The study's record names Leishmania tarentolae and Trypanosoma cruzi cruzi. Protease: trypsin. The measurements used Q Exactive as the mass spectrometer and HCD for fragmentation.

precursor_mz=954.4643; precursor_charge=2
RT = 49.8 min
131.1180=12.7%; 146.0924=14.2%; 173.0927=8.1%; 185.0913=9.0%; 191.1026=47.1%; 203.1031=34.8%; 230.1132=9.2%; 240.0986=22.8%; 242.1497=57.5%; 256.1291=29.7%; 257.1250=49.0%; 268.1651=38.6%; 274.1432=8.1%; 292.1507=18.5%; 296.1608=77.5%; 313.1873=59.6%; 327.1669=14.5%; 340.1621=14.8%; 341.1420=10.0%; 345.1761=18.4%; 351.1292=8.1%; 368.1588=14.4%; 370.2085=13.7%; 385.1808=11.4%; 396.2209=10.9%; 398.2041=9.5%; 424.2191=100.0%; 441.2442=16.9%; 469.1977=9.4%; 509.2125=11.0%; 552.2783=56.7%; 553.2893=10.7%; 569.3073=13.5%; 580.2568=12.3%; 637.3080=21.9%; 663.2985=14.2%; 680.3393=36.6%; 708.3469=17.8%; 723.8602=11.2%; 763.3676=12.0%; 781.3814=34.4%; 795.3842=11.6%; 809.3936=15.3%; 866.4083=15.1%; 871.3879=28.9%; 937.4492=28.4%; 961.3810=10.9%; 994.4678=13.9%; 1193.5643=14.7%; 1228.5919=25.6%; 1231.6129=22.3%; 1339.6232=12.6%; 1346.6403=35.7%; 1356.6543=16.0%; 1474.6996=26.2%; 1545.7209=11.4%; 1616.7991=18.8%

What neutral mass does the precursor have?
Mass (neutral) 1906.914 Da, computed as (m/z − 1.00728) × 2.

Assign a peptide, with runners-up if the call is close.
[Gln->pyro-Glu]-QALQQQTQKGHDGAAATTA
How sure: 99%

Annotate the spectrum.
191.1026,y2
292.1507,y3
871.3879,y10
1228.5919,y13
1356.6543,y14
296.1608,b3
424.2191,b4
552.2783,b5
680.3393,b6
781.3814,b7
1231.6129,b11
1346.6403,b12
1474.6996,b14
1545.7209,b15
1616.7991,b16
173.0927,y2-H2O
274.1432,y3-H2O
345.1761,y4-H2O
1339.6232,y14-NH3
663.2985,b6-NH3
763.3676,b7-H2O
268.1651,a3
396.2209,a4
185.0913,int TT-H2O
203.1031,int TT
230.1132,int QT
242.1497,int LQ
257.1250,int QQ
313.1873,int ALQ
370.2085,int LQQ
385.1808,int QQQ
441.2442,int ALQQ

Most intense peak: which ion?
What appears at m/z 424.2191 is b4, namely the first 4 residues (QALQ), charge 1+.

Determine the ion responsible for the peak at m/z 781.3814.
mz=781.3814; ion=b7; description=the first 7 residues (QALQQQT), charge 1+

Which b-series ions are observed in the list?
b3, b4, b5, b6, b7, b11, b12, b14, b15 and b16.

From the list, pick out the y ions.
y2, y3, y10, y13 and y14.